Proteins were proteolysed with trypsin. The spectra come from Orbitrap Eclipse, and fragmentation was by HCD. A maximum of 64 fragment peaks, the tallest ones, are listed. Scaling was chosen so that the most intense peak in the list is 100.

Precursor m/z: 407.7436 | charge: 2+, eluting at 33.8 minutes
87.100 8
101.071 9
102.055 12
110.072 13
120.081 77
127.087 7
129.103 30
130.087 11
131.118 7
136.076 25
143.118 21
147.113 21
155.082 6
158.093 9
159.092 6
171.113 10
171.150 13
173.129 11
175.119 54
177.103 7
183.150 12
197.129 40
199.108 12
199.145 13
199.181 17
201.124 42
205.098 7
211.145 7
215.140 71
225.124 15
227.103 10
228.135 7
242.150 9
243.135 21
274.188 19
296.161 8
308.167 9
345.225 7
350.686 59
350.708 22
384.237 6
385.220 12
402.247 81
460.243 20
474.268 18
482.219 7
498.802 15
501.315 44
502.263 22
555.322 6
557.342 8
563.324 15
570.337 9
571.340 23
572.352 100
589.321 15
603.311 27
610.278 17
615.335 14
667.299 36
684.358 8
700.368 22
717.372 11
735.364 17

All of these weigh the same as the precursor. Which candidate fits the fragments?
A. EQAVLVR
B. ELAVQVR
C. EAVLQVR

Option B. Matched b and y fragment ions: 2 for A, 6 for B and 3 for C.

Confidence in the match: 99%
Fragment assignments:
imm(Q)	101.071
a1	102.055
y1-NH3	158.093
y1	175.119
a2	215.140
b2-H2O	225.124
b2	243.135
y2	274.188
b3-H2O	296.161
y3-H2O	384.237
y3-NH3	385.220
y3	402.247
y4	501.315
y5-NH3	555.322
y5	572.352